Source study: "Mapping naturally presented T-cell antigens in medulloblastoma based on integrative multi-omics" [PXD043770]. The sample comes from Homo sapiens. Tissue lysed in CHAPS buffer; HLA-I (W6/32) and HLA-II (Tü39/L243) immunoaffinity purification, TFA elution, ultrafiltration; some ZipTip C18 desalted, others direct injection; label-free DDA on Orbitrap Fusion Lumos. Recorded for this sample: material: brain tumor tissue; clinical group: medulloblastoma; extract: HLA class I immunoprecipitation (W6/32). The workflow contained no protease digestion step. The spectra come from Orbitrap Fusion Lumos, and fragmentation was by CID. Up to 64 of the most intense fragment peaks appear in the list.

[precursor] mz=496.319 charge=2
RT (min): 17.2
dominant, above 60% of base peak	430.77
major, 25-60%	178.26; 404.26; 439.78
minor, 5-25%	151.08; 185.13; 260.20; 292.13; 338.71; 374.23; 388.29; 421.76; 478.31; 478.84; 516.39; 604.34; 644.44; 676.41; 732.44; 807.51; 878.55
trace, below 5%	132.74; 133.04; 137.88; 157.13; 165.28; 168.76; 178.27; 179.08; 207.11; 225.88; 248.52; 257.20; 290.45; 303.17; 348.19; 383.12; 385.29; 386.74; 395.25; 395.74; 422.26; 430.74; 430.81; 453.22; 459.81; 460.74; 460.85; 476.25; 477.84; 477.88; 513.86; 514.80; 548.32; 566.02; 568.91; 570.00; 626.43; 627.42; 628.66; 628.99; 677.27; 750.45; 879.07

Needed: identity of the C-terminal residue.
It is leucine or isoleucine (L/I).

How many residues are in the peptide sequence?
Length: 8 residues.

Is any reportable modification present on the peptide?
The answer is no.

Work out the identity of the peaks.
y2 +KL = 260.20, y3 +K = 388.29, y4 +K = 516.39, y5 +Q = 644.44, y6 +Y = 807.51, y6(2+) = 404.26, y7 +A = 878.55, y7(2+) = 439.78, b2 +IA = 185.13, b3 +Y = 348.19, b4 +Q = 476.25, b5 +K = 604.34, b6 +K = 732.44, b7(2+) +K = 430.77, y5-NH3 = 627.42, y6-NH3(2+) = 395.74, b7-H2O(2+) = 421.76, b7-NH3(2+) = 422.26, a2 = 157.13, int(KK) = 257.20, int(YQ) = 292.13, int(KKK) = 385.29, int(YQKK) = 548.32

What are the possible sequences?
IAYQKKKL
Probability correct: 99%

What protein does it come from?
CD99 antigen (CD99, P14209), residues 146 to 153.